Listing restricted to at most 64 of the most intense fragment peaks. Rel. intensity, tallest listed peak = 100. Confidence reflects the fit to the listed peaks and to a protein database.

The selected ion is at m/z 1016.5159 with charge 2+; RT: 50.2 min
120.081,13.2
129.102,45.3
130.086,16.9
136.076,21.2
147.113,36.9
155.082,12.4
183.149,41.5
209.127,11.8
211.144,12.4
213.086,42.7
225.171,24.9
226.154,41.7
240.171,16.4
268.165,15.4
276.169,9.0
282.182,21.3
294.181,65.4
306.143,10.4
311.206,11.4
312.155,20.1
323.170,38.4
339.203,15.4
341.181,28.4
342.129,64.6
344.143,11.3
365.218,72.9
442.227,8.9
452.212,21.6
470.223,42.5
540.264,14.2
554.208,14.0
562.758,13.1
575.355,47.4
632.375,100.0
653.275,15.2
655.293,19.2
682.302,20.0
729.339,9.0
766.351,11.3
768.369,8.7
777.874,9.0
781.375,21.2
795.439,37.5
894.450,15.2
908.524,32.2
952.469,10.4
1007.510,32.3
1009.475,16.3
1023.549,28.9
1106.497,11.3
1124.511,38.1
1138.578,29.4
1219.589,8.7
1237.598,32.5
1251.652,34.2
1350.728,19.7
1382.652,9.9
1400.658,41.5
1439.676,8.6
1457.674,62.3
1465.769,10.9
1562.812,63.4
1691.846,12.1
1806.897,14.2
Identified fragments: 120.081 (imm. F), 129.102 (y1-H2O), 130.086 (y1-NH3), 136.076 (imm. Y), 147.113 (y1), 155.082 (internal GP), 183.149 (internal PI-CO), 209.127 (b2-NH3), 211.144 (internal PI), 213.086 (internal PD), 226.154 (b2), 268.165 (internal GPI), 276.169 (y2-H2O), 282.182 (internal PIA), 294.181 (y2), 312.155 (internal PDV), 323.170 (b3-H2O), 339.203 (internal GPIA), 341.181 (b3), 342.129 (internal PDE), 344.143 (internal LDD), 365.218 (y3), 442.227 (a4), 452.212 (b4-H2O), 470.223 (b4), 540.264 (internal PDVLD), 554.208 (internal PDEPD), 562.758 (b10²⁺), 575.355 (y5), 632.375 (y6), 653.275 (internal PDEPDV), 655.293 (internal PDVLDD), 682.302 (b6), 729.339 (b13²⁺), 777.874 (b14²⁺), 781.375 (b7), 795.439 (y7), 894.450 (b8), 908.524 (y8), 952.469 (y17²⁺), 1007.510 (p-H2O²⁺), 1009.475 (b9), 1023.549 (y9), 1106.497 (b10-H2O), 1124.511 (b10), 1138.578 (y10), 1219.589 (b11-H2O), 1237.598 (b11), 1251.652 (y11), 1350.728 (y12), 1382.652 (b12-H2O), 1400.658 (b12), 1439.676 (b13-H2O), 1457.674 (b13), 1562.812 (y14), 1691.846 (y15)
Candidate: KPDEPDVLDDLYGPIAFK
Certainty: confident
Could also be: nothing close
Mods: none
Calculated mass: 2031.0201 Da
Explained intensity: 94%
Neutral mass: 2031.017 Da

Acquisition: Conditions of this sample: run type: standard. Fragmentation technique: HCD. Material: synthetic peptides.